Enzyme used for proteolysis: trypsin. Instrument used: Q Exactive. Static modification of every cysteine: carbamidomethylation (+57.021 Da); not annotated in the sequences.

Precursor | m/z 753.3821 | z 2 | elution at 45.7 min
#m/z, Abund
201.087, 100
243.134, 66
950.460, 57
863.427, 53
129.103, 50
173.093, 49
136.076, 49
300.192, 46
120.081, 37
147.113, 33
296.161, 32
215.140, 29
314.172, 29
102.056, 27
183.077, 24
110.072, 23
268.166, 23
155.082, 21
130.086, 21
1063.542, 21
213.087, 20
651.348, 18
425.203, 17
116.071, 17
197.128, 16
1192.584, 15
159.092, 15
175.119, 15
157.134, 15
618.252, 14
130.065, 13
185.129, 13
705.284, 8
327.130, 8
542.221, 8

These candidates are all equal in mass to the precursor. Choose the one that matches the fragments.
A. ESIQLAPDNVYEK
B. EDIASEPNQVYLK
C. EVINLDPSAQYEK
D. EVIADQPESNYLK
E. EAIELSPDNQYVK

Answer: E
Totals of matched b and y ions: 1 for A, 1 for B, 1 for C, 1 for D and 8 for E.

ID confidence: 0.99
Fragment assignments:
- y1, 147.11
- y5, 651.35
- y7, 863.43
- y8, 950.46
- y9, 1063.54
- y10, 1192.58
- b2, 201.09
- b3, 314.17
- y1-H2O, 129.10
- y1-NH3, 130.09
- b2-H2O, 183.08
- b3-H2O, 296.16
- b4-H2O, 425.20
- a1, 102.06
- a2, 173.09
- int AI-CO, 157.13
- int AI, 185.13
- int PD, 213.09
- int IE-CO, 215.14
- int IE, 243.13
- int PDN, 327.13
- int PDNQY, 618.25
- immonium Y, 136.08